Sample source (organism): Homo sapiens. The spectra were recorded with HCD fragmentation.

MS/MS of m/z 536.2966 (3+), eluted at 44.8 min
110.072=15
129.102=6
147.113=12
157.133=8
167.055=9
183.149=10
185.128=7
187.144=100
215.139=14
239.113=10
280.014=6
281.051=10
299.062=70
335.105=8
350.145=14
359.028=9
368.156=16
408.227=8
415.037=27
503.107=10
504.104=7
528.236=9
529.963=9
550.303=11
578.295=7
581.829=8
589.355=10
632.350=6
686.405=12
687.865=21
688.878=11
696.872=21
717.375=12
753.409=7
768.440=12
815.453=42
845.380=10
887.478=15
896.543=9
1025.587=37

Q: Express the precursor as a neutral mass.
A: 1605.868 Da, i.e. (m/z − 1.00728) × 3.

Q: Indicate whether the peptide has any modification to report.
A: No.

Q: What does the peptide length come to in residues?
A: Peptide length = 14 residues.

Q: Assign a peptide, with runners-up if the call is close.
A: TIETHPIPESLIEK, 99%

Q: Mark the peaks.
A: 110.072: imm(H); 129.102: y1-H2O; 147.113: y1; 187.144: a2; 215.139: b2; 239.113: internal-TH; 350.145: internal-ETH-H2O; 368.156: internal-ETH; 408.227: y7 2+; 581.829: y10 2+; 589.355: y5; 632.350: y11 2+; 687.865: y12-H2O 2+; 696.872: y12 2+; 753.409: y13 2+; 815.453: y7; 1025.587: y9